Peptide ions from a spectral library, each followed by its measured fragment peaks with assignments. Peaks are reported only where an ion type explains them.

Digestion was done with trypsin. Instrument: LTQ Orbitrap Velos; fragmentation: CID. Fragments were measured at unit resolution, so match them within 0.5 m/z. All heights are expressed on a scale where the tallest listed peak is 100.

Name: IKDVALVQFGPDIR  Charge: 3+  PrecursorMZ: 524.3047
867.61 (16) [b8]
832.50 (20) [y7]
740.49 (15) [b7 M+1]
739.44 (44) [b7]
705.37 (23) [y6 M+1]
704.37 (100) [y6]
656.54 (10) [y12-H2O^2+]
642.65 (19) [b12^2+]
641.41 (10) [b6 M+1]
640.44 (44) [b6]
557.34 (85) [y5]
536.25 (9) [b10^2+]
507.68 (56) [b9^2+]
501.42 (20) [y4 M+1]
500.40 (71) [y4]
466.22 (42) [y8^2+]
434.35 (70) [b8^2+]
416.78 (49) [y7^2+]
370.35 (26) [b7^2+]
288.21 (14) [y2]
279.19 (11) [y5^2+]
Confidence: confident

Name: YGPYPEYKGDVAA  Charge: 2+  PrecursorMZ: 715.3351
1270.57 (8) [b11 M+1]
1269.62 (10) [b11]
1171.61 (4) [b10 M+1]
1170.54 (6) [b10]
1112.55 (9) [y10]
998.50 (5) [b8]
950.46 (47) [y9 M+1]
949.47 (100) [y9]
871.50 (5) [b7 M+1]
870.45 (15) [b7]
723.40 (4) [y7]
705.92 (34) [parent-H2O^2+]
671.04 (41) [b12^2+]
633.98 (17) [y12^2+]
605.25 (34) [y11^2+]
585.96 (11) [b10^2+]
560.45 (9) [y6]
482.21 (4) [b4 M+1]
481.16 (23) [b4]
453.20 (35) [a4]
318.07 (8) [b3]
Confidence: confident

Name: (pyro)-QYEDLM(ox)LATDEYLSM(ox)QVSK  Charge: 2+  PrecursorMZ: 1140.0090
1946.64 (8) [b16]
1801.79 (19) [b15-NH3]
1800.74 (14) [b15-H2O]
1647.75 (8) [y14]
1585.73 (37) [b13 M+1]
1584.80 (45) [b13]
1501.86 (37) [y13 M+1]
1500.74 (31) [y13]
1483.78 (14) [y13-NH3]
1482.71 (14) [y13-H2O]
1471.66 (30) [b12]
1388.62 (30) [y12 M+1]
1387.60 (54) [y12]
1370.74 (14) [y12-H2O M+1]
1369.59 (26) [y12-H2O]
1317.62 (62) [y11 M+1]
1316.60 (100) [y11]
1309.39 (9) [b11 M+1]
1308.56 (17) [b11]
1299.60 (13) [y11-H2O M+1]
1298.66 (18) [y11-H2O]
1216.49 (19) [y10 M+1]
1215.59 (47) [y10]
1065.59 (12) [b9 M+1]
1064.46 (21) [b9]
971.58 (12) [y8]
964.41 (23) [b8 M+1]
963.30 (45) [b8]
945.35 (8) [b8-H2O]
938.73 (8) [y16^2+]
892.45 (25) [b7]
881.32 (13) [y15^2+]
875.55 (11) [b7-NH3]
808.41 (37) [y7]
780.25 (38) [b6 M+1]
779.22 (62) [b6]
696.39 (21) [y6 M+1]
695.42 (40) [y6]
632.35 (34) [b5]
608.21 (10) [y5]
519.25 (13) [b4]
461.22 (9) [y4]
Confidence: confident